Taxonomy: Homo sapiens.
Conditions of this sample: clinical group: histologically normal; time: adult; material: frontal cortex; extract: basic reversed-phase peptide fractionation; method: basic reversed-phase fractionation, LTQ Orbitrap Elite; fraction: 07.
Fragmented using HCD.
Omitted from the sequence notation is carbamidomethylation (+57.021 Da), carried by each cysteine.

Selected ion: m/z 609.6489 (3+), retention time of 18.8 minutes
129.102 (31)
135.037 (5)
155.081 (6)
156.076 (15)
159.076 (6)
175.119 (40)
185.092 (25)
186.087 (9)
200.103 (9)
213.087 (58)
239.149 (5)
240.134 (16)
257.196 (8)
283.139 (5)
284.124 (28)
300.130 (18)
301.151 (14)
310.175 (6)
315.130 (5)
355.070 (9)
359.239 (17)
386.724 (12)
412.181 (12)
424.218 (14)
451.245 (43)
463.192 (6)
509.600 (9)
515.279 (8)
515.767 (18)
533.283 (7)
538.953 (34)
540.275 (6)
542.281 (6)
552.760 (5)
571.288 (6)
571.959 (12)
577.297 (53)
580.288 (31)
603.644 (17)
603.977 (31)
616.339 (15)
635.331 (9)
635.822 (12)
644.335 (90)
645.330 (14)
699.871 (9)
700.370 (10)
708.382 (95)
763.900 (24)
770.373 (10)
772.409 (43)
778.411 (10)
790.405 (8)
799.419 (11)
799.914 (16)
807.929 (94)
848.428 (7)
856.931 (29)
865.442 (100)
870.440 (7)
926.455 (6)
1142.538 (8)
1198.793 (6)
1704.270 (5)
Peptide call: PDAQKKEEERQEALR
Chance of being right: 99%
Next best: nothing close
Modified residues: none; Molecular formula: C75H127N25O28; Error: -1.8 ppm; Intensity explained: 80%; Backbone bonds with an ion: 13 of 14; Precursor neutral mass: 1825.925 Da; Order taken from the database: Q11-E12
Labelled peaks:
- y1 +R, 175.119
- y3 +AL, 359.239
- y5 +QE, 616.339
- y6^2+ +R, 386.724
- y7^2+ +E, 451.245
- y8^2+ +E, 515.767
- y9^2+ +E, 580.288
- y10^2+ +K, 644.335
- y11^2+ +K, 708.382
- y12^2+ +Q, 772.409
- y12^3+, 515.279
- y13^2+ +A, 807.929
- y13^3+, 538.953
- y14^2+ +D, 865.442
- y14^3+, 577.297
- b2 +PD, 213.087
- b3 +A, 284.124
- b4 +Q, 412.181
- b5 +K, 540.275
- b8 +KEE, 926.455
- b13^2+, 770.373
- y9-17, 1142.538
- y9-18^2+, 571.288
- y10-18^2+, 635.331
- y10-17^2+, 635.822
- y11-17^2+, 699.871
- y12-17^2+, 763.900
- y13-17^2+, 799.419
- y14-17^2+, 856.931
- a2, 185.092
- precursor-18^3+, 603.644
- precursor-17^3+, 603.977
- int(AQ), 200.103
- int(KK), 257.196
- int(DAQ), 315.130
- y11-17^2+ M+1, 700.370
- y13-17^2+ M+1, 799.914